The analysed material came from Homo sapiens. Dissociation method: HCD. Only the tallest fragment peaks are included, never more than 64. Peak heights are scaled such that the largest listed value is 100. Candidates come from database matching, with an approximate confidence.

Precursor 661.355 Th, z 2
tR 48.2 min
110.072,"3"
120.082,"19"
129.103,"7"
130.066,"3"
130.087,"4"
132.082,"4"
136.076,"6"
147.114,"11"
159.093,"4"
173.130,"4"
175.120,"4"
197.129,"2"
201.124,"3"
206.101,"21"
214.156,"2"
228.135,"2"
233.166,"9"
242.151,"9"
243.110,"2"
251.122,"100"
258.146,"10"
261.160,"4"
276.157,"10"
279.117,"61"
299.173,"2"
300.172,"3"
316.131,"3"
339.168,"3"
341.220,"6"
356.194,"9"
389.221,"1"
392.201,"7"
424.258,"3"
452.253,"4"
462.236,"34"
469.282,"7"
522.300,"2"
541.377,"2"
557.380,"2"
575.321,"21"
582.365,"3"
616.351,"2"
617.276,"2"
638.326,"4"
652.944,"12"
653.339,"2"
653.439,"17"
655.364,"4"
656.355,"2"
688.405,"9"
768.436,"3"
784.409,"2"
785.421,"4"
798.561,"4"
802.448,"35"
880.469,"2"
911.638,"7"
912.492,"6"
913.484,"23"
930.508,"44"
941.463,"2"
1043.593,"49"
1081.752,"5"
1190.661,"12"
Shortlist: {"MFIQNLLWEK": 0.99}
Calculated monoisotopic mass: 1320.6900 Da
Intensity explained: 80%
Bond coverage: 9 of 9
Order taken from the database: none
Peak labels:
120.082: immonium F
129.103: y1-H2O
130.087: y1-NH3
147.114: y1
159.093: immonium W
214.156: internal IQ-CO
228.135: internal NL
233.166: internal FI-CO
242.151: internal IQ
243.110: internal QN
251.122: a2
258.146: y2-H2O
261.160: internal FI
276.157: y2
279.117: b2
300.172: internal LW
316.131: internal WE
341.220: internal NLL
356.194: internal IQN
389.221: internal FIQ
392.201: b3
462.236: y3
469.282: internal IQNL
522.300: y8(2+)
575.321: y4
617.276: b5-NH3
688.405: y5
785.421: y6-NH3
802.448: y6
912.492: y7-H2O
913.484: y7-NH3
930.508: y7
1043.593: y8
1190.661: y9